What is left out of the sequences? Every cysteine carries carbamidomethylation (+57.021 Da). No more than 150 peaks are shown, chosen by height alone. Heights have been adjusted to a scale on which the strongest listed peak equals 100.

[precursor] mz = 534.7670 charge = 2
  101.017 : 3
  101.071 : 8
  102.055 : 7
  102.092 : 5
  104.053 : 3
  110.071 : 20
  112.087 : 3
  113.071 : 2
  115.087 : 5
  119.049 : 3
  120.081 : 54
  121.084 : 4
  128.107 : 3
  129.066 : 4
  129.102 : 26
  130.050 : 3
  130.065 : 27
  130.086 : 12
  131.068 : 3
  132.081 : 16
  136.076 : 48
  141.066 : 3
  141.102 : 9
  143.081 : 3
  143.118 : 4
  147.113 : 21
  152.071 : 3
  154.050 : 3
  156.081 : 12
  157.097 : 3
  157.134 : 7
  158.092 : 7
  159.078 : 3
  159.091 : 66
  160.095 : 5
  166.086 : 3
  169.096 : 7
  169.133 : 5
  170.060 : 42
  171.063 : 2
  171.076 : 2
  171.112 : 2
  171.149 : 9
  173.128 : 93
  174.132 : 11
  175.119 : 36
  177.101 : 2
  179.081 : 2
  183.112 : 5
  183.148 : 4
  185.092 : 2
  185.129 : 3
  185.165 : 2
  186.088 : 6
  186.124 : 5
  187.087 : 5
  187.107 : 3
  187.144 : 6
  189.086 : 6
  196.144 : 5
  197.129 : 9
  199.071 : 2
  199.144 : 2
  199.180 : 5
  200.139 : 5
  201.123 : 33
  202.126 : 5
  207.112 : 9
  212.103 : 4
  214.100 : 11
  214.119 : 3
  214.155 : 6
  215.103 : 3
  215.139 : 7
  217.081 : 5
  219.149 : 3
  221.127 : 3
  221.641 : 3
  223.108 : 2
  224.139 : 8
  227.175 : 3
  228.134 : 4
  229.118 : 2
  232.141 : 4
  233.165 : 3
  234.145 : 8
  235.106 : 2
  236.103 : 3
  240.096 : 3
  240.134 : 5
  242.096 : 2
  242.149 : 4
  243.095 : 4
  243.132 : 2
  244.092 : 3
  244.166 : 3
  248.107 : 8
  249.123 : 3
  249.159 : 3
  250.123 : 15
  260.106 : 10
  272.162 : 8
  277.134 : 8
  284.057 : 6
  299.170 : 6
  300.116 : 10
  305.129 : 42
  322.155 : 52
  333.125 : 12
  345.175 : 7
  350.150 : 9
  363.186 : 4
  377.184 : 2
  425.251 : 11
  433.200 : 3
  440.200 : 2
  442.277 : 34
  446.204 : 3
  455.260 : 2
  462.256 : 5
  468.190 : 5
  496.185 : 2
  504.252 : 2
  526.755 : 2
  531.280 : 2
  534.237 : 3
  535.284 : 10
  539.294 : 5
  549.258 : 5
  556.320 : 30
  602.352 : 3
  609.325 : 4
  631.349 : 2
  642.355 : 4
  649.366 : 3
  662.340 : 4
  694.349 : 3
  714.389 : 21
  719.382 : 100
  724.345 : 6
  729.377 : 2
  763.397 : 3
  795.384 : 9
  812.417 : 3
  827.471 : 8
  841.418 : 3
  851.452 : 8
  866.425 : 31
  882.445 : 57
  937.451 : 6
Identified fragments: 112.09 -> imm(R-NH3); 136.08 -> imm(Y); 158.09 -> y1-NH3; 159.09 -> imm(W); 160.10 -> imm(W) M+1; 175.12 -> y1; 221.64 -> y4++; 322.16 -> a2; 350.15 -> b2; 425.25 -> y4-NH3; 442.28 -> y4; 446.20 -> int YNPA; 539.29 -> y5-NH3; 556.32 -> y5; 719.38 -> y6; 882.45 -> y7
Interpretation: WYYNPAVR
Estimated confidence: very strong
Also possible: n/a
Monoisotopic mass: 1067.5189 Da; Share of listed intensity explained: 32%; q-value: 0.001; From protein: Collagen alpha-6(VI) chain (col6a4a, A0AB32TBZ3); Protein positions: 2461-2468

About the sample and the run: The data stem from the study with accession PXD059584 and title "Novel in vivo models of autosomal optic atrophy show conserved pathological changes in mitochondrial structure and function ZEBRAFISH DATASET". The specimen is from Danio rerio. Sample conditions: material: larval heads. Proteolytic enzyme: trypsin. The peptides were measured on Q Exactive. Where isotope peaks gave a fragment's charge, it was converted to its singly charged m/z.